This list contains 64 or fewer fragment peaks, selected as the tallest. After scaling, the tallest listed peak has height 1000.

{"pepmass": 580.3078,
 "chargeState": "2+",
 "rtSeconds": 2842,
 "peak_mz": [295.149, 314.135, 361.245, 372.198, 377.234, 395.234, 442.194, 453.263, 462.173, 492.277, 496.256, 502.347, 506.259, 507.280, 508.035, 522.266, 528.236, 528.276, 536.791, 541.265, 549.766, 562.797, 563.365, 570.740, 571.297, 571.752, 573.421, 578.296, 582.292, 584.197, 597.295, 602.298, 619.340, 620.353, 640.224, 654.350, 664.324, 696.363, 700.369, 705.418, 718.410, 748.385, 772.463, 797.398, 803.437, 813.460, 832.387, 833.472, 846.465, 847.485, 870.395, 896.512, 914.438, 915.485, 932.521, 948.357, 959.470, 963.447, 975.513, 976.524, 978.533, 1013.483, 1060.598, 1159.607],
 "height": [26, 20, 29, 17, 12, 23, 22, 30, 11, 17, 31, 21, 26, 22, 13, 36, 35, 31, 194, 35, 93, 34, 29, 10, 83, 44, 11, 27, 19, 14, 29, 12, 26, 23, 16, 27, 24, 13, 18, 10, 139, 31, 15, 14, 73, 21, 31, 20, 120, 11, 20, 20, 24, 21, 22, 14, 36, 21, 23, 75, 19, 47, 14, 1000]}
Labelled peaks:
y4	506.259
y5	619.340
y6	718.410
y7	846.465
y8	975.513
y9++	536.791
b3	314.135
b4	442.194
b5	541.265
b6	654.350
b8	914.438
b9	1013.483
y9-NH3++	528.276
p-H2O++	571.297
p	1159.607
Match: SPEQVLEMVK
Chance of being right: 99%
PTMs: none
Mass error: +4.8 ppm
Intensity explained: 60%
Cleavages seen: 8 of 9
Neutral mass: 1158.601 Da

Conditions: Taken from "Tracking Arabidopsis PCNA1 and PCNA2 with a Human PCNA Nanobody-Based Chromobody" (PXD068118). In terms of species, the sample is from Arabidopsis thaliana. Sample conditions: material: flower buds; genotype: pPCNA1-PCNA1-TagRFP expressing; treatment: pull-down with RFP-Trap; extract: formaldehyde cross-linked RFP-Trap immunoprecipitate. The digestion used trypsin. Measurements were performed with timsTOF Pro 2 as the instrument.